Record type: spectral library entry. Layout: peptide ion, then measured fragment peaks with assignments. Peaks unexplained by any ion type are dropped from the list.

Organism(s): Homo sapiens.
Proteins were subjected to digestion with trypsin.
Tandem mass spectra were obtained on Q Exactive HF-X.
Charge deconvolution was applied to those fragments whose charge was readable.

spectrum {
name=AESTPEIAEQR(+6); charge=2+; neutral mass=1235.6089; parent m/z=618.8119
M/Z	Rel. Int.	ion
201.087	190	b2
215.139	153	int(EI-CO)
227.103	60	int(PE)
243.135	33	int(EI)
270.107	66	b3-H2O
288.121	30	b3
309.197	78	y2
371.157	55	b4-H2O
438.247	27	y3
492.252	27	y4-NH3
509.279	104	y4
622.365	142	y5
751.408	84	y6
848.457	1000	y7
949.501	36	y8
1036.537	250	y9
}
Confidence: 99%